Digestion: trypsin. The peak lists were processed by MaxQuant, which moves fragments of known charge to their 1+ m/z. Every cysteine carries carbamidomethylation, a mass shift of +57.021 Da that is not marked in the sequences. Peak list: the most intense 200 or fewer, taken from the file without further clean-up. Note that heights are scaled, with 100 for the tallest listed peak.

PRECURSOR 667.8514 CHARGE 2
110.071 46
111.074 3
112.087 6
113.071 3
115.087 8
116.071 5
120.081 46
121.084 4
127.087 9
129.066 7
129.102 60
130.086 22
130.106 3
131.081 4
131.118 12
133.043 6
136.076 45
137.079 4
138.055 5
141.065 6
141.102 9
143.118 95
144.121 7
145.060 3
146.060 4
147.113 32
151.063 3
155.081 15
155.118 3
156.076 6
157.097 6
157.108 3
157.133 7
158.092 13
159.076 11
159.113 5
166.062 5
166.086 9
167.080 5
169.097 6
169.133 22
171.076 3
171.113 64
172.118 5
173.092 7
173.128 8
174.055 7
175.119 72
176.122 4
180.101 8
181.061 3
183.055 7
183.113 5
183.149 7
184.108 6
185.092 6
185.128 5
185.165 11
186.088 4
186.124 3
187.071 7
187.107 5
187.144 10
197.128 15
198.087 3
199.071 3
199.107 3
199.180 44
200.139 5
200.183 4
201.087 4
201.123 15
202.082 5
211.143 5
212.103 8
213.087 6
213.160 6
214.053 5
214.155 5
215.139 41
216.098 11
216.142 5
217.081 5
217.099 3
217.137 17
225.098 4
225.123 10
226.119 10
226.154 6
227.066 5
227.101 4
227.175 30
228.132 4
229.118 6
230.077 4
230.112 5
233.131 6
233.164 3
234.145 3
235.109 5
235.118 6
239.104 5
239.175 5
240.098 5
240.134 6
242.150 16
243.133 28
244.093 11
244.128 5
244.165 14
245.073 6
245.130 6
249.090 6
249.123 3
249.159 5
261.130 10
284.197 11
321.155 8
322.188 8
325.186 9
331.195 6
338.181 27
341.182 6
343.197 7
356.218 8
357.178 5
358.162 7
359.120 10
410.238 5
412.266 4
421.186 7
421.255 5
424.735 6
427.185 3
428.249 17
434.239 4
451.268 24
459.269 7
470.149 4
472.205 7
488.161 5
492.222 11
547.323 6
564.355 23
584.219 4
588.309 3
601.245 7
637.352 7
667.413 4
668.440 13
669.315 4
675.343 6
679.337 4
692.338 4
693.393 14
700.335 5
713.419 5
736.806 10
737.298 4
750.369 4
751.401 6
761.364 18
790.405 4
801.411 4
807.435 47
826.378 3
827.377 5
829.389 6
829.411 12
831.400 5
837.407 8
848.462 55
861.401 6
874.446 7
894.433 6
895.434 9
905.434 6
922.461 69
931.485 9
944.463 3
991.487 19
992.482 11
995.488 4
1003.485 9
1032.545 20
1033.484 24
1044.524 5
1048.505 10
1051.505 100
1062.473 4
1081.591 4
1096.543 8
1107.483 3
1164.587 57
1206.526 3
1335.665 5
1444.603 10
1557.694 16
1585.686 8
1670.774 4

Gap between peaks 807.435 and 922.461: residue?
They sit 115.026 apart, and that matches aspartate (D) (residue mass 115.027).

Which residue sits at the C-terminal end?
Arginine, written R.

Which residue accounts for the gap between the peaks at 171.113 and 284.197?
They sit 113.084 apart, and that matches leucine or isoleucine (L/I) (residue mass 113.084).

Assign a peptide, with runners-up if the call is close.
AVIEDNEIIYR (confidence 99%)

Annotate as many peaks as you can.
1051.505 → y8
143.118 → a2
175.119 → y1
922.461 → y7
171.113 → b2
1164.587 → y9
807.435 → y6
136.076 → immonium Y
338.181 → y2
451.268 → y3
1033.484 → y8-H2O
564.355 → y4
693.393 → y5
158.092 → y1-NH3
284.197 → b3
359.120 → int(EDN)
321.155 → y2-NH3
356.218 → int(EII)
358.162 → int(IED)
144.121 → a2 iso1
472.205 → int(IEDN)
547.323 → y4-NH3
112.087 → immonium R-NH3
905.434 → y7-NH3
172.118 → b2 iso1
488.161 → int(EDNE)
357.178 → int(NEI)
176.122 → y1 iso1
434.239 → y3-NH3
137.079 → immonium Y iso1
790.405 → y6-NH3
157.108 → y1-H2O

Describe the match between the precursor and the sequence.
The calculated value is m/z 667.8512, and the resulting error is +0.3 ppm.